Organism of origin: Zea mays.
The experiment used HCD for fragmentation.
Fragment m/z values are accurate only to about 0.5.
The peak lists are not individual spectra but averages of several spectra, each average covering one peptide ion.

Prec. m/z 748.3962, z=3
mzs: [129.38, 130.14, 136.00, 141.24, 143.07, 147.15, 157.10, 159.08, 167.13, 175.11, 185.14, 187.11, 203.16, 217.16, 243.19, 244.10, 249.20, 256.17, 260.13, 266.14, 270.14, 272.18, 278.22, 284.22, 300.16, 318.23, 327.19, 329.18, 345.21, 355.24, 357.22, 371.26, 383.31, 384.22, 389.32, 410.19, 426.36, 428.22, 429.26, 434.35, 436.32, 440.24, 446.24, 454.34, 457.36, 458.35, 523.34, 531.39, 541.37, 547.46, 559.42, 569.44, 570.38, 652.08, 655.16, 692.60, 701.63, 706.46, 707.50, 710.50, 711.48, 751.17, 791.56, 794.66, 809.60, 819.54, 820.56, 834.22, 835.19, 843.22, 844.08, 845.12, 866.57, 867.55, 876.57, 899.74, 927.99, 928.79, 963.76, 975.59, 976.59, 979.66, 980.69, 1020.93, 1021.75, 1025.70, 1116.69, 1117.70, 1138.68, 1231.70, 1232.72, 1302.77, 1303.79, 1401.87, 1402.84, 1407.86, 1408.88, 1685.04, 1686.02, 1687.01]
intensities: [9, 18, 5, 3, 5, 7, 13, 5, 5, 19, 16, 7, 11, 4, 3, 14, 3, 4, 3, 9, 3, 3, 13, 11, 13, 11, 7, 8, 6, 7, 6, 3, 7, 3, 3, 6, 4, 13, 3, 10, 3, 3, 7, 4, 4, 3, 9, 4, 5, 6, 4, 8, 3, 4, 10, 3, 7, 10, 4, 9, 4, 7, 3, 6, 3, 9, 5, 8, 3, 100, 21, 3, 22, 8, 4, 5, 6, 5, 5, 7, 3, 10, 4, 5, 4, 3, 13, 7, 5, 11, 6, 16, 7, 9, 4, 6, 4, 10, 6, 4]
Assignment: TTDAGIPSVVADHIGVYLGVMK
How sure: 0.99
Molecular formula: C100H163N25O31S; Monoisotopic mass: 2242.1668 Da; Share of listed intensity explained: 58%; Residues whose order the peaks leave open: G19-V20
Interpreted peaks:
147.15	y1+
278.22	y2+
434.35	y4+
547.46	y5+
710.50	y6+
809.60	y7+
866.57	y8+
979.66	y9+
1116.69	y10+
1231.70	y11+
1302.77	y12+
652.08	y12++
1401.87	y13+
701.63	y13++
751.17	y14++
794.66	y15++
1685.04	y16+
843.22	y16++
899.74	y17++
963.76	y19++
203.16	b2+
318.23	b3+
389.32	b4+
446.24	b5+
559.42	b6+
130.14	y1-NH3+
791.56	y7-H2O+
185.14	b2-H2O+
300.16	b3-H2O+
371.26	b4-H2O+
428.22	b5-H2O+
541.37	b6-H2O+
175.11	a2+
531.39	a6+
429.26	b5-H2O+ 13C
711.48	y6+ 13C
867.55	y8+ 13C
980.69	y9+ 13C
1117.70	y10+ 13C
1232.72	y11+ 13C
1303.79	y12+ 13C
1402.84	y13+ 13C
1686.02	y16+ 13C